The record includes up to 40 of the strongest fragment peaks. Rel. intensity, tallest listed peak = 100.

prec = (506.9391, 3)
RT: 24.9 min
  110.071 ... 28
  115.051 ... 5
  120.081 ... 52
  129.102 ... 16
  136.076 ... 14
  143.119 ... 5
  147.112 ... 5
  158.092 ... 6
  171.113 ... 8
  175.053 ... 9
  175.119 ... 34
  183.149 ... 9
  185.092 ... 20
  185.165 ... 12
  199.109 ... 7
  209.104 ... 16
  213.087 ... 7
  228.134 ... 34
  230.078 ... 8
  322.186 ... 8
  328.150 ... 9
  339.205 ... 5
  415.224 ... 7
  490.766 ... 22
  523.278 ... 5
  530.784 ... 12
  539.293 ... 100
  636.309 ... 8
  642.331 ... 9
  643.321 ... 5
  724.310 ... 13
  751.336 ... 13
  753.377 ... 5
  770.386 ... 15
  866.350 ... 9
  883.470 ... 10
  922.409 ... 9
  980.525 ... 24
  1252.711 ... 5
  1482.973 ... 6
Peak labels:
175.119 → y1
642.331 → y5
770.386 → y6
883.470 → y7
980.525 → y8
490.766 → y8++
115.051 → b2
228.134 → b3
158.092 → y1-NH3
530.784 → y9-NH3++
143.119 → internal-GL-CO
171.113 → internal-GL
185.092 → internal-DP-CO
213.087 → internal-DP
110.071 → immonium H
Rank 1: GGLVDPPIQQTTHR, probability 0.99
Mods: none; Calculated monoisotopic mass: 1517.7950 Da; Precursor error: +0.3 ppm; Backbone bonds with an ion: 7 of 13; From protein: Small ribosomal subunit protein uS10 (LOC103513610, Q0PXW2); Protein positions: 16-29; Protein's organism: Diaphorina citri; Precursor neutral mass: 1517.795 Da

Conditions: Species sampled: Diaphorina citri. Whole psyllids cryoground, TCA/acetone precipitation, urea/TEAB resuspension, DTT reduction, MMTS alkylation, trypsin digestion, MCX SPE cleanup; LC-MS/MS on a Q Exactive. The proteins had been digested by trypsin. The data come from Q Exactive.